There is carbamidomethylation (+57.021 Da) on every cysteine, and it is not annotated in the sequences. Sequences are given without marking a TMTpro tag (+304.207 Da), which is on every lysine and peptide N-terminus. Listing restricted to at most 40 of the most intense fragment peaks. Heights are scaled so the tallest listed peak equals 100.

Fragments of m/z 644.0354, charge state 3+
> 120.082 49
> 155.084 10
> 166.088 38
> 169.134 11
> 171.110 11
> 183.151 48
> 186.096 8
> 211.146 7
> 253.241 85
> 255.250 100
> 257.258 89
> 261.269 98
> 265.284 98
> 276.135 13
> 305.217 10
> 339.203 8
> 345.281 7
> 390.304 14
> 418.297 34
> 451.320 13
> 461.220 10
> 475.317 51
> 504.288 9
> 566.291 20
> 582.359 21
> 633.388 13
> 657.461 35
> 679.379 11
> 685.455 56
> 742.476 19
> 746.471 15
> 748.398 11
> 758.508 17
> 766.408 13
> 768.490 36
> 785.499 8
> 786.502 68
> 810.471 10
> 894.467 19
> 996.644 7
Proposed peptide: TCLSQLLDIMK, high, 90%
PTMs: only the fixed ones; Calculated mass: 1929.0924 Da; Error: -4.2 ppm; Explained intensity: 11%; Bond coverage: 7 of 10; Protein match: Cyclin-H (Ccnh, G3HPP8); Residues the ladder does not order: T1-C2, D8-I9
Assignments: 582.359 y2, 566.291 b2, 894.467 b5, 451.320 y1, 766.408 b4, 748.398 b4-H2O, 679.379 b3, 305.217 intact tag, 810.471 y4

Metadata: The sample analysed here came from Cricetulus griseus. Recorded for this sample: run type: fraction series; strain: CHO-K1 GS; material: cells; extract: tryptic peptides, high pH reversed-phase fraction; fraction: fraction 4. The enzyme used for digestion was trypsin. Acquired on timsTOF Pro.